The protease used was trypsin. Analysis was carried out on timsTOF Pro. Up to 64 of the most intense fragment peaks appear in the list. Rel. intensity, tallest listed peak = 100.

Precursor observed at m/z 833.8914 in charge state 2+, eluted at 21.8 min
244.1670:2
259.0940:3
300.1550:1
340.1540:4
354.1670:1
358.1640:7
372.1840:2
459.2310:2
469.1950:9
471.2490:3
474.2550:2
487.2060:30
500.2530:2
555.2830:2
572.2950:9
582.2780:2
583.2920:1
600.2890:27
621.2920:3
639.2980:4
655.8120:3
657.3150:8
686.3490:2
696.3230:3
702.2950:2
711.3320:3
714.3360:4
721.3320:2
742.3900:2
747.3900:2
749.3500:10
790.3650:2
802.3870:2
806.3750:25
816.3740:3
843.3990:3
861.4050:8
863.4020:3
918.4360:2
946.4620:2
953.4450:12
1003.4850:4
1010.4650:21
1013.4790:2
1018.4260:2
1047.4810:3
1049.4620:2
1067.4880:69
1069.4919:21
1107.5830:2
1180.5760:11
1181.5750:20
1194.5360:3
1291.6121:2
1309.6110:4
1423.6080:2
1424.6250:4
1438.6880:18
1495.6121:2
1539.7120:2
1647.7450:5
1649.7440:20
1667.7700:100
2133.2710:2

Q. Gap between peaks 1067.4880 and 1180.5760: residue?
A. A difference of 113.0880 is observed; it matches leucine or isoleucine (L/I), residue mass 113.0841.

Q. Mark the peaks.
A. y2 244.1670, internal-EE 259.0940, internal-EIG 300.1550, b3-H2O 340.1540, b3 358.1640, b4-H2O 469.1950, internal-VEEI 471.2490, y4 474.2550, b4 487.2060, a5 572.2950, b5-H2O 582.2780, b5 600.2890, y5 621.2920, b6-H2O 639.2980, b6 657.3150, b7-H2O 696.3230, y13-NH3++ 711.3320, b7 714.3360, y6 749.3500, y7 806.3750, b8-H2O 843.3990, b8 861.4050, b9 918.4360, y9-CH4SO 946.4620, y8 953.4450, y10-CH4SO 1003.4850, y9 1010.4650, y10-H2O 1049.4620, y10 1067.4880, y11 1180.5760, y12-H2O 1291.6121, y12 1309.6110, b13 1423.6080

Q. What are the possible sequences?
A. EVEEIGGFGQM(+15.99)TQ(+0.98)PK
Confidence: 95%
Other contenders: nothing close

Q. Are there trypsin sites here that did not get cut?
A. None.